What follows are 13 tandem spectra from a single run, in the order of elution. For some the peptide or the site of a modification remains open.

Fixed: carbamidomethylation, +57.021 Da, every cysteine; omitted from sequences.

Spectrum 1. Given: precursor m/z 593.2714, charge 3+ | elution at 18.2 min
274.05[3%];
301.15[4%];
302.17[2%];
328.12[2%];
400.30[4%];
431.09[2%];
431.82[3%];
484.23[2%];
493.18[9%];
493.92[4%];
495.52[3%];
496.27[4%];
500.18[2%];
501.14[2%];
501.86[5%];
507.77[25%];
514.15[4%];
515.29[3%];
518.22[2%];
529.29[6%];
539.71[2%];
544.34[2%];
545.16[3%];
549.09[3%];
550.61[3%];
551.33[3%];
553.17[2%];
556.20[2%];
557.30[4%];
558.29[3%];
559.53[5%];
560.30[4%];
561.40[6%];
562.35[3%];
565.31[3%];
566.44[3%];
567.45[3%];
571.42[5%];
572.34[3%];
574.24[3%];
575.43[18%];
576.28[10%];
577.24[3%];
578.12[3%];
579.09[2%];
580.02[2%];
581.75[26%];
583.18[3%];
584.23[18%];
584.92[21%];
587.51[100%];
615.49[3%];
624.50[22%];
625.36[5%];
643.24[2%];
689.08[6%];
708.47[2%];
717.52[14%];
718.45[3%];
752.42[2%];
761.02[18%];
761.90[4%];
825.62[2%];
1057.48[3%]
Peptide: QESGEEQEFAQDPRK
Conf.: 0.99
Precursor error: +0.5 ppm
Explained intensity: 41%
Neutral mass: 1776.792 Da
Peak annotations: 400.30 y3; 624.50 y10²⁺; 717.52 y12²⁺; 761.02 y13²⁺; 507.77 y13³⁺; 587.51 precursor-H2O³⁺

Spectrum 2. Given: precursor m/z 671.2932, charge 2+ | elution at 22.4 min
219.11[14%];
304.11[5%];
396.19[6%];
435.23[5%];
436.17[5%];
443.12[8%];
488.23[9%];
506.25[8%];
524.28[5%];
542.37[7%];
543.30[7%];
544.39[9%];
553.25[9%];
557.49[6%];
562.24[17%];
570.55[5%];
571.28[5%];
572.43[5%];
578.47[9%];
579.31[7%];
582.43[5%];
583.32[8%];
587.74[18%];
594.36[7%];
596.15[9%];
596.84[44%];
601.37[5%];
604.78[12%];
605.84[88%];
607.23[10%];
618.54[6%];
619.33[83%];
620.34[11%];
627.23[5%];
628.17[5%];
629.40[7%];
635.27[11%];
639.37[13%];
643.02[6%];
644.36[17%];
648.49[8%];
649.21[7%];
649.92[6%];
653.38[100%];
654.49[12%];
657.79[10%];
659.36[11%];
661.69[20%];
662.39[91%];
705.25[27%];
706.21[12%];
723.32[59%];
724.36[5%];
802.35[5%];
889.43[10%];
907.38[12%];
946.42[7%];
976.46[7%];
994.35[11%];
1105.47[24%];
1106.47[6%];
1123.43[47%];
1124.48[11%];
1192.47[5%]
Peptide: EEHPTEPSSESL
Conf.: 0.99
Precursor error: -1.0 ppm
Explained intensity: 62%
Neutral mass: 1340.572 Da
Peak annotations: 219.11 y2; 435.23 y4; 619.33 y6; 946.42 y9; 542.37 y10²⁺; 607.23 y11²⁺; 396.19 b3; 594.36 b5; 723.32 b6; 907.38 b8; 994.35 b9; 1123.43 b10; 562.24 b10²⁺; 605.84 b11²⁺; 601.37 y6-H2O; 705.25 b6-H2O; 802.35 b7-H2O; 889.43 b8-H2O; 976.46 b9-H2O; 1105.47 b10-H2O; 1192.47 b11-H2O; 596.84 b11-H2O²⁺; 662.39 precursor-H2O²⁺; 620.34 y6+i; 706.21 b6-H2O+i; 724.36 b6+i; 1106.47 b10-H2O+i; 1124.48 b10+i

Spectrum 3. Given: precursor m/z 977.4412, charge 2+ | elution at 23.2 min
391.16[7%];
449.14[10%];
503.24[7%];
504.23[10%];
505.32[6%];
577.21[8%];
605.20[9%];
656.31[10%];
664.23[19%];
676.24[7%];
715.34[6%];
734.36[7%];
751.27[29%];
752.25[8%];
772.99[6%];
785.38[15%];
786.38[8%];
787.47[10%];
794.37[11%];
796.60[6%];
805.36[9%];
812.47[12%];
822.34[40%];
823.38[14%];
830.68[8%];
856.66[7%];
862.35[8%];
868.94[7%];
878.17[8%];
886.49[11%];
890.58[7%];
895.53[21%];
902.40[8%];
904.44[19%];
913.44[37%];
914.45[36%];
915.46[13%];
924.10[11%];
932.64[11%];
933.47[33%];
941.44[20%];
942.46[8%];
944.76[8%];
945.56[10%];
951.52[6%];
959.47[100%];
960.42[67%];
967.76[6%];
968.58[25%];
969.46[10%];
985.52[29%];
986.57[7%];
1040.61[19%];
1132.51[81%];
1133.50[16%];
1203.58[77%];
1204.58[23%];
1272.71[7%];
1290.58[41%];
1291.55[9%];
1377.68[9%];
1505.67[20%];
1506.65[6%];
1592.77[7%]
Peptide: LQREEEEAFASSQSSQGA
Conf.: 0.99
Precursor error: -1.7 ppm
Explained intensity: 53%
Neutral mass: 1952.868 Da
Peak annotations: 449.14 y5; 577.21 y6; 664.23 y7; 751.27 y8; 822.34 y9; 969.46 y10; 1040.61 y11; 656.31 b5; 785.38 b6; 985.52 b8; 1132.51 b9; 1203.58 b10; 1290.58 b11; 1377.68 b12; 1505.67 b13; 1592.77 b14; 904.44 b16²⁺; 734.36 y8-NH3; 805.36 y9-NH3; 951.52 y10-H2O; 1272.71 b11-H2O; 886.49 a7; 968.58 precursor-H2O²⁺; 752.25 y8+i; 786.38 b6+i; 823.38 y9+i; 986.57 b8+i; 1133.50 b9+i; 1204.58 b10+i; 1291.55 b11+i; 1506.65 b13+i

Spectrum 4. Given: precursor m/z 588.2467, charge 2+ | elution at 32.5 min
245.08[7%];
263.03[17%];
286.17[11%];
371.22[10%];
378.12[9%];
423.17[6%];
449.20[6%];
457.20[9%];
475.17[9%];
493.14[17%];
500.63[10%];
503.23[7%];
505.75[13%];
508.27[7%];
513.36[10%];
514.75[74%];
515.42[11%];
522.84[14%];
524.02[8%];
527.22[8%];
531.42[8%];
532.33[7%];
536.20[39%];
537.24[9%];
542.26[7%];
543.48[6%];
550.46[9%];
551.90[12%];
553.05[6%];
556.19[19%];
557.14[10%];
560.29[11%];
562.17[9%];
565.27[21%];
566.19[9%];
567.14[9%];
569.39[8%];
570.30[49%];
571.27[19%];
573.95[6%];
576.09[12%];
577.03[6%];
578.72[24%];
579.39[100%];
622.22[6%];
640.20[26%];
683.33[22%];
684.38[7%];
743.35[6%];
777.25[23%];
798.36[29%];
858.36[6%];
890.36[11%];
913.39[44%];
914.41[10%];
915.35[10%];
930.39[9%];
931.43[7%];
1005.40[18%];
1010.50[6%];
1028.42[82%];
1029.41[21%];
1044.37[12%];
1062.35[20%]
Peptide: LGDIHFDDDE
Conf.: 0.99
Precursor error: +0.8 ppm
Explained intensity: 62%
Neutral mass: 1174.479 Da
Peak annotations: 263.03 y2; 378.12 y3; 493.14 y4; 640.20 y5; 777.25 y6; 890.36 y7; 1005.40 y8; 503.23 y8²⁺; 1062.35 y9; 286.17 b3; 536.20 b5; 683.33 b6; 798.36 b7; 913.39 b8; 457.20 b8²⁺; 1028.42 b9; 514.75 b9²⁺; 245.08 y2-H2O; 622.22 y5-H2O; 1044.37 y9-H2O; 1010.50 b9-H2O; 371.22 a4; 508.27 a5; 579.39 precursor-H2O²⁺; 537.24 b5+i; 684.38 b6+i; 914.41 b8+i; 1029.41 b9+i

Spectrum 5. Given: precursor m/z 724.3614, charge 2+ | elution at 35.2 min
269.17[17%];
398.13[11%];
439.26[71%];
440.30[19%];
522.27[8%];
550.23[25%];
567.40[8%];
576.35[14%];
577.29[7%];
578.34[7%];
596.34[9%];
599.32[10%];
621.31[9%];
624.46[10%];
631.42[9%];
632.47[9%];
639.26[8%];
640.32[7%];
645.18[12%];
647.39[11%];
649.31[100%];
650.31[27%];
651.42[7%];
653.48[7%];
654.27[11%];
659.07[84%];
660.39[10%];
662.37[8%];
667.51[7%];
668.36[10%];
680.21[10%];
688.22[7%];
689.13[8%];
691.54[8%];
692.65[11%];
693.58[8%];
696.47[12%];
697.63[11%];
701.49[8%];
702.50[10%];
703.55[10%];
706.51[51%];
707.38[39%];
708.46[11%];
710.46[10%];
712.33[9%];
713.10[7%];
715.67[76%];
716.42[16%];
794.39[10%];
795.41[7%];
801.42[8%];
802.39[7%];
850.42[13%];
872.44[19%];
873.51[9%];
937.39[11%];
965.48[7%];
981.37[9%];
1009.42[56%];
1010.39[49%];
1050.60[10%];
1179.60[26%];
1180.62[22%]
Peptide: MHEQQFAHPPLL
Conf.: 0.99
Precursor error: +0.3 ppm
Explained intensity: 43%
Neutral mass: 1446.708 Da
Peak annotations: 439.26 y4; 576.35 y5; 647.39 y6; 794.39 y7; 1050.60 y9; 1179.60 y10; 269.17 b2; 398.13 b3; 654.27 b5; 801.42 b6; 872.44 b7; 1009.42 b8; 659.07 y11²⁺ or b11²⁺; 715.67 precursor-H2O²⁺; 440.30 y4+i; 577.29 y5+i; 795.41 y7+i; 873.51 b7+i; 1180.62 y10+i

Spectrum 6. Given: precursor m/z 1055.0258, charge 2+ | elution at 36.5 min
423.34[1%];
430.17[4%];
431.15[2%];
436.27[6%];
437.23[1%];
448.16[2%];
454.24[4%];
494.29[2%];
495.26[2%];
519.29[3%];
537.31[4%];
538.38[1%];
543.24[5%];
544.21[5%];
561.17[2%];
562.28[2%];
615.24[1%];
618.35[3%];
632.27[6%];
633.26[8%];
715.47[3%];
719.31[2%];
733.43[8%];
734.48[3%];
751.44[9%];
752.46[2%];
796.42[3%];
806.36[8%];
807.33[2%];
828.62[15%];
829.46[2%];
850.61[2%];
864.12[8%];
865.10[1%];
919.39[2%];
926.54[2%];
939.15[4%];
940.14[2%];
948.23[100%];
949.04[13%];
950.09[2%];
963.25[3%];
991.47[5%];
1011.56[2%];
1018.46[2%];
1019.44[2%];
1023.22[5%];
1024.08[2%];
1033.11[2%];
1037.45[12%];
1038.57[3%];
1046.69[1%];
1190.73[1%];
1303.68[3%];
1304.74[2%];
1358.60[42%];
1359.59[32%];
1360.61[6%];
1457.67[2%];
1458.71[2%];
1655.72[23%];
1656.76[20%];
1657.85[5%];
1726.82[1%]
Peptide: TLPAAPTVPQDVISTSNSSSH
Conf.: 0.99
Precursor error: -0.7 ppm
Explained intensity: 69%
Neutral mass: 2108.037 Da
Peak annotations: 618.35 y6; 719.31 y7; 806.36 y8; 919.39 y9; 1018.46 y10; 1358.60 y13; 1457.67 y14; 1655.72 y16; 828.62 y16²⁺; 864.12 y17²⁺; 948.23 y19²⁺; 454.24 b5; 751.44 b8; 1190.73 b12; 1303.68 b13; 436.27 b5-H2O; 733.43 b8-H2O; 437.23 b5-H2O+i; 734.48 b8-H2O+i; 752.46 b8+i; 807.33 y8+i; 1304.74 b13+i; 1359.59 y13+i; 1458.71 y14+i; 1656.76 y16+i

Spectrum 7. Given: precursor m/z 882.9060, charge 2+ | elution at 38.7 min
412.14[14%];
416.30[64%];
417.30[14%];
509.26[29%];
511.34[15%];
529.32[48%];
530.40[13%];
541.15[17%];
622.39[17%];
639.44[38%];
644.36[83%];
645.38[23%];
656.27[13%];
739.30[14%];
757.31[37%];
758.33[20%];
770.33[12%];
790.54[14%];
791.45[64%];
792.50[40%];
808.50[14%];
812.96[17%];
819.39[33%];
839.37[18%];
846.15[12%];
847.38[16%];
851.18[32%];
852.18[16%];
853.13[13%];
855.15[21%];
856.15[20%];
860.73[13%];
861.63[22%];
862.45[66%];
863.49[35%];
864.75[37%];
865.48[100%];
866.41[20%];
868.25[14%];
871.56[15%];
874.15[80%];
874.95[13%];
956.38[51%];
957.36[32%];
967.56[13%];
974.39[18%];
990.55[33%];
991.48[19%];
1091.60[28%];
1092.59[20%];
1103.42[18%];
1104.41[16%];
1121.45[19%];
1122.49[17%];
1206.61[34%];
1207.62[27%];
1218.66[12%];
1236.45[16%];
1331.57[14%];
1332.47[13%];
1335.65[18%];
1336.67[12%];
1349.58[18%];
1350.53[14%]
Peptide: EGGGEEDTQAFDIGALR
Conf.: 0.99
Precursor error: +0.7 ppm
Explained intensity: 64%
Neutral mass: 1763.797 Da
Peak annotations: 416.30 y4; 529.32 y5; 644.36 y6; 791.45 y7; 862.45 y8; 990.55 y9; 1091.60 y10; 1206.61 y11; 1335.65 y12; 974.39 b10; 1121.45 b11; 1236.45 b12; 1349.58 b13; 511.34 y5-H2O; 412.14 b5-H2O; 541.15 b6-H2O; 656.27 b7-H2O; 757.31 b8-H2O; 956.38 b10-H2O; 1103.42 b11-H2O; 1331.57 b13-H2O; 874.15 precursor-H2O²⁺; 417.30 y4+i; 530.40 y5+i; 645.38 y6+i; 758.33 b8-H2O+i; 792.50 y7+i; 863.49 y8+i; 957.36 b10-H2O+i; 991.48 y9+i; 1092.59 y10+i; 1122.49 b11+i; 1207.62 y11+i; 1332.47 b13-H2O+i; 1336.67 y12+i; 1350.53 b13+i

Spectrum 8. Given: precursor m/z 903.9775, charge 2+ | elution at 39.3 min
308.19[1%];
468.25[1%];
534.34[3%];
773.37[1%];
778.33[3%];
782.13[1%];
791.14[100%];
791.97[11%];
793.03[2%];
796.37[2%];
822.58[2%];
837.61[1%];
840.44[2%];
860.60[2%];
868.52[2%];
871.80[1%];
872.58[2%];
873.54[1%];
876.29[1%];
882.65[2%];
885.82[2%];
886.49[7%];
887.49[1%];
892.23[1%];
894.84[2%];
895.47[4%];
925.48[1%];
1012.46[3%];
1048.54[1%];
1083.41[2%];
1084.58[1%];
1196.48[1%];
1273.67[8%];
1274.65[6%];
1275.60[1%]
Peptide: PEPPLPQGPYTEGVLGR
Conf.: 0.80
Other candidates: anything else 0.20
Neutral mass: 1805.940 Da
Peak annotations: 1273.67 y12; 791.14 y15²⁺; 534.34 b5; 1274.65 y12+i

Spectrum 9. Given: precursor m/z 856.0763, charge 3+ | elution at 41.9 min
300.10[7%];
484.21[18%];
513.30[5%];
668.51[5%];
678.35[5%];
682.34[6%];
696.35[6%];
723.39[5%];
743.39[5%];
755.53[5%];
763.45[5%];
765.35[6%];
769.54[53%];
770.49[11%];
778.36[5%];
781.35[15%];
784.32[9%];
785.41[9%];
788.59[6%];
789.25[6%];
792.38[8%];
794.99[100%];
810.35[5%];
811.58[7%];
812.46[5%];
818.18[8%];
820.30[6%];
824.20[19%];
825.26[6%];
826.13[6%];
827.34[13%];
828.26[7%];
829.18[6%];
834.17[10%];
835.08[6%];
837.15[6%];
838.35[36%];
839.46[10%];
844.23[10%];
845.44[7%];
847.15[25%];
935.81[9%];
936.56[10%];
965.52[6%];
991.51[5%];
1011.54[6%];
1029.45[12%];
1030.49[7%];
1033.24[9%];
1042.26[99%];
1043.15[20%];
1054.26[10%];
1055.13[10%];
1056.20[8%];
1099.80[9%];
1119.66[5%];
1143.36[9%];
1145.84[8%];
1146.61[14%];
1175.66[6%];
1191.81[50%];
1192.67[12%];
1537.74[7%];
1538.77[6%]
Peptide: PSPSDPDYGLPPLAGHSLSWTDEK
Conf.: 0.90
Precursor error: +1.8 ppm
Explained intensity: 50%
Neutral mass: 2565.207 Da
Peak annotations: 765.35 y6; 965.52 y8; 1537.74 y14; 769.54 y14²⁺; 1042.26 y19²⁺; 1099.80 y20²⁺; 1143.36 y21²⁺; 1191.81 y22²⁺; 794.99 y22³⁺; 484.21 b5; 696.35 b7; 1029.45 b10; 1033.24 y19-H2O²⁺; 1011.54 b10-H2O; 792.38 b16-H2O²⁺; 935.81 y17²⁺ or b19-H2O²⁺; 1030.49 b10+i; 1538.77 y14+i

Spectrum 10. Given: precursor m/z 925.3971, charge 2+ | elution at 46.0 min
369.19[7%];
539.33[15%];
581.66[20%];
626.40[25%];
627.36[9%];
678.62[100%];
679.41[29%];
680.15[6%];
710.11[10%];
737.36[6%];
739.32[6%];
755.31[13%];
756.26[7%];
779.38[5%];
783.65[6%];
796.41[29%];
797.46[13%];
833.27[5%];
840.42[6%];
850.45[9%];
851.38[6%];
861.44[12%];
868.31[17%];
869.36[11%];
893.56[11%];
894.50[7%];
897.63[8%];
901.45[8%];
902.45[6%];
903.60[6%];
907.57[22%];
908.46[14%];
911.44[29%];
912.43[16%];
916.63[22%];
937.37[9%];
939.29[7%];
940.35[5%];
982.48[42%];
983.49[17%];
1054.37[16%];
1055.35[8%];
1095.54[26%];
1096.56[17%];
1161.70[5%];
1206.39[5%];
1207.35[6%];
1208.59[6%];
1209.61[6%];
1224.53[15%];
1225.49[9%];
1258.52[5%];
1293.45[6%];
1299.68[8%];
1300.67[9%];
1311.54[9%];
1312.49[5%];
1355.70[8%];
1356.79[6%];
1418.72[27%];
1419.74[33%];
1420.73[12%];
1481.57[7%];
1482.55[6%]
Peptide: CDDCGFLADGLSGLNVH
Conf.: 0.99
Precursor error: +1.4 ppm
Explained intensity: 51%
Neutral mass: 1848.780 Da
Peak annotations: 369.19 y3; 539.33 y5; 626.40 y6; 739.32 y7; 796.41 y8; 911.44 y9; 982.48 y10; 1095.54 y11; 1299.68 y13; 755.31 b6; 868.31 b7; 939.29 b8; 1054.37 b9; 1224.53 b11; 1311.54 b12; 1481.57 b14; 779.38 y8-NH3; 1206.39 b11-H2O; 1293.45 b12-H2O; 840.42 a7; 916.63 precursor-H2O²⁺; 627.36 y6+i; 756.26 b6+i; 797.46 y8+i; 869.36 b7+i; 912.43 y9+i; 940.35 b8+i; 983.49 y10+i; 1055.35 b9+i; 1096.56 y11+i; 1225.49 b11+i; 1312.49 b12+i; 1482.55 b14+i

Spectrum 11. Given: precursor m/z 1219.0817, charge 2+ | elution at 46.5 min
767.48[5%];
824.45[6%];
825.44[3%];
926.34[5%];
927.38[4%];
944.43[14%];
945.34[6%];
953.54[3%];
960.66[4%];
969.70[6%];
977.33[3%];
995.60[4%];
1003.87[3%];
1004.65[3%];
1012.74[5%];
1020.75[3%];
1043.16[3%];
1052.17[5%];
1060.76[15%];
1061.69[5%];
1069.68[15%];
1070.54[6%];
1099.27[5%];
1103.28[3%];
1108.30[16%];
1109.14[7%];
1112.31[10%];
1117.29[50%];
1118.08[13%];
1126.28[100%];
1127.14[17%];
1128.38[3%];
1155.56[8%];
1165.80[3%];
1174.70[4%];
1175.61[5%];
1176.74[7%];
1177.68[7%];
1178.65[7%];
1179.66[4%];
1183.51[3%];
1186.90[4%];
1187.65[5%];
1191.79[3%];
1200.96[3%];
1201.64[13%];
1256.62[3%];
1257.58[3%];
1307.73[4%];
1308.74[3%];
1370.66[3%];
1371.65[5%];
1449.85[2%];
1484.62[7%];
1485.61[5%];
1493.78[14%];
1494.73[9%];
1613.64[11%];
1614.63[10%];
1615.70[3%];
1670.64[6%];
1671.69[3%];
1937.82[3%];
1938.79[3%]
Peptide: GHMDLSSSEPSQDIEGPGLSILPA
Conf.: 0.99
Precursor error: +0.4 ppm
Explained intensity: 55%
Neutral mass: 2436.149 Da
Peak annotations: 767.48 y8; 824.45 y9; 953.54 y10; 1493.78 y15; 944.43 b9; 1256.62 b12; 1371.65 b13; 1484.62 b14; 1613.64 b15; 1670.64 b16; 1937.82 b19; 1069.68 b21²⁺; 1126.28 b22²⁺; 926.34 b9-H2O; 1117.29 b22-H2O²⁺; 825.44 y9+i; 945.34 b9+i; 1257.58 b12+i; 1485.61 b14+i; 1494.73 y15+i; 1614.63 b15+i; 1671.69 b16+i; 1938.79 b19+i

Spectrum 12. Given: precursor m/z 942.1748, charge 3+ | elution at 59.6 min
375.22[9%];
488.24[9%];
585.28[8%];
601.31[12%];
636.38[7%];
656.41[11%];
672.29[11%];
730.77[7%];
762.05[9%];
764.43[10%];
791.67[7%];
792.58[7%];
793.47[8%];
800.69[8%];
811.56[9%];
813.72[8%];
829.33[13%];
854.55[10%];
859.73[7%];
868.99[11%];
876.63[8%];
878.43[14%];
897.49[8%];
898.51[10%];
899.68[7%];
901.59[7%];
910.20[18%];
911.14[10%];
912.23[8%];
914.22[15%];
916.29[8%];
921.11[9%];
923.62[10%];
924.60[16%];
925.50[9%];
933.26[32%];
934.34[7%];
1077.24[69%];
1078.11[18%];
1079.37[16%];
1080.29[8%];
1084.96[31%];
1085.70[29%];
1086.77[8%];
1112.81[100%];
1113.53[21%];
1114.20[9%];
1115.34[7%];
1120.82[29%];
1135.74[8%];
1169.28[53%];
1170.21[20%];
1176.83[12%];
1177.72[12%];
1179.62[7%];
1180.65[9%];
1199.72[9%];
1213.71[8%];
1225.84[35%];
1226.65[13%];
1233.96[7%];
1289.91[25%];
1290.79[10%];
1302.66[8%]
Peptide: M[+15.9949]VQLIAPLEVMWNEAADLKPLALSR
Conf.: 0.90
Precursor error: -0.0 ppm
Explained intensity: 40%
Neutral mass: 2823.503 Da
Peak annotations: 656.41 y6; 897.49 y8; 1077.24 y19²⁺; 1112.81 y20²⁺; 1169.28 y21²⁺; 1289.91 y23²⁺; 488.24 b4; 601.31 b5; 672.29 b6; 1084.96 b19²⁺; 1213.71 a11; 375.22 y3 or b3; 1225.84 y22²⁺ or b22²⁺

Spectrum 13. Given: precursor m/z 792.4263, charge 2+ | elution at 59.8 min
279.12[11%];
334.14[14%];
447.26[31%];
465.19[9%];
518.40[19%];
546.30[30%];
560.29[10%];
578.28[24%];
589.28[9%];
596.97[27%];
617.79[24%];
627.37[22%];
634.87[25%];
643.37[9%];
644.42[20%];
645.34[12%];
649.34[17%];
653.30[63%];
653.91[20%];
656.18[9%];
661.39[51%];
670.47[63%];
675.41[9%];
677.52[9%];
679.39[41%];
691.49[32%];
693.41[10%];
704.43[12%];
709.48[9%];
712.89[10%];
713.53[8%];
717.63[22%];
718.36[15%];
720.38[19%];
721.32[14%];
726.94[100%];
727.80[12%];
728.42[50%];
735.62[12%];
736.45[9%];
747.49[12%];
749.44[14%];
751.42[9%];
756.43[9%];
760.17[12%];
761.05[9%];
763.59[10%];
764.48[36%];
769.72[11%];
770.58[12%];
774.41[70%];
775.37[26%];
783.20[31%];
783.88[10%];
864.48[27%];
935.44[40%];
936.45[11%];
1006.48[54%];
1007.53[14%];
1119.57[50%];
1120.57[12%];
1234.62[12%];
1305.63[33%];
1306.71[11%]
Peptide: ASNLHDLLAALDAFL
Conf.: 0.99
Precursor error: +1.6 ppm
Explained intensity: 41%
Neutral mass: 1582.838 Da
Peak annotations: 279.12 y2; 465.19 y4; 578.28 y5; 649.34 y6; 720.38 y7; 713.53 y13²⁺; 751.42 b7; 864.48 b8; 935.44 b9; 1006.48 b10; 1119.57 b11; 1234.62 b12; 617.79 b12²⁺; 1305.63 b13; 653.30 b13²⁺; 726.94 b14²⁺; 560.29 y5-H2O or b11²⁺; 783.20 precursor-H2O²⁺; 936.45 b9+i; 1007.53 b10+i; 1120.57 b11+i; 1306.71 b13+i

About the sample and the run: Synthetic tryptic peptides representing human proteins were made in pools of about 1,000 peptides and measured by LC-MS/MS. Runs differ by peptide pool and by fragmentation method (HCD, CID, ETD, EThCD), to build a spectral library for deep-learning spectrum prediction. Recorded for this sample: run type: standard; material: synthetic tryptic peptide pool. Acquisition details: instrument Orbitrap Fusion ETD, fragmentation CID. Low-resolution MS/MS; allow 0.5 m/z on fragment masses. The sample consists of synthetic peptides.